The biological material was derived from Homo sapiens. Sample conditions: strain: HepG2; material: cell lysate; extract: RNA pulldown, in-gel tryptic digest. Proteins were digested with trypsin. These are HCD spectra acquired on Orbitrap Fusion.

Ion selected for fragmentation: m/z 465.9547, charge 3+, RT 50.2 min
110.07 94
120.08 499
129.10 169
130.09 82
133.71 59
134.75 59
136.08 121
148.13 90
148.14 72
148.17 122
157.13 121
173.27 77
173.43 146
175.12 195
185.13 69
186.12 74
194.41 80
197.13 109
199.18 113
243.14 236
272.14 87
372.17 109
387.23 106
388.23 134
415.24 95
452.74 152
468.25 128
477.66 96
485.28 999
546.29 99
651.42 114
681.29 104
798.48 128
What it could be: {"ALAKPAVFIPVNR": "very strong"}
Chemical formula: C66H110N18O15; Calculated monoisotopic mass: 1394.8398 Da; Share of listed intensity explained: 59%; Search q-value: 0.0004; Protein match: Probable ATP-dependent RNA helicase DHX37 (DHX37, Q8IY37); Location: 229-241; Neutral mass: 1394.842 Da
Fragment annotation: 120.08 -> Imm-F; 157.13 -> a2; 175.12 -> y1; 185.13 -> b2; 197.13 -> internal-PV; 243.14 -> y4^2; 272.14 -> y2-17; 388.23 -> y3; 415.24 -> internal-PAVF; 468.25 -> y4-17; 485.28 -> y4; 651.42 -> b7; 798.48 -> b8